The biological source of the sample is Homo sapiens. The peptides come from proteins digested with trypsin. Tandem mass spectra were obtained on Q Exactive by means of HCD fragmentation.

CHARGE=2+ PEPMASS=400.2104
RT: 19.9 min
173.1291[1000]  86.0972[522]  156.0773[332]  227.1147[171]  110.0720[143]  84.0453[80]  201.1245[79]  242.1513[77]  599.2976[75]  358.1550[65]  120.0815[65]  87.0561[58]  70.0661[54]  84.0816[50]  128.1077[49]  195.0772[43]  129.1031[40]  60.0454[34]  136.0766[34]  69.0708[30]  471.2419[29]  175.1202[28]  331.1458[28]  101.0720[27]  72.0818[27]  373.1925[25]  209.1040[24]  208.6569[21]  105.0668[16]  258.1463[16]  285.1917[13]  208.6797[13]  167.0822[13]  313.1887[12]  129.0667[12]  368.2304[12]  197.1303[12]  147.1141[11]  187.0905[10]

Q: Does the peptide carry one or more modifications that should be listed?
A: No, nothing to report.

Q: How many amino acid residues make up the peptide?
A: 8 residues in total.

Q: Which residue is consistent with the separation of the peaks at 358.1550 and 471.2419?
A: A gap of 113.0869 fits leucine or isoleucine (L/I), residue mass 113.0841.

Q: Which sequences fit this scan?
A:
1. SIGALMAH | confident, 99%

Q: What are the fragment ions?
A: {"a1": 60.0454, "immonium L/I": 86.0972, "internal-GA-CO": 101.0720, "immonium H": 110.0720, "internal-GA": 129.0667, "y1": 156.0773, "a2": 173.1291, "b2": 201.1245, "y2-H2O": 209.1040, "y2": 227.1147, "internal-IGA": 242.1513, "b3": 258.1463, "y3": 358.1550, "internal-GALM": 373.1925, "y4": 471.2419, "y6": 599.2976}

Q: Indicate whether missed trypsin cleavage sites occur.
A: Zero.

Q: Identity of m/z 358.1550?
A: m/z 358.1550 is assigned as y3, that is, the last 3 residues (MAH), charge 1+.

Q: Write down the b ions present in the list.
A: b2 and b3.

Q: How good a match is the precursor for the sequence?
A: Theoretical m/z = 400.2102, thus error = +0.5 ppm.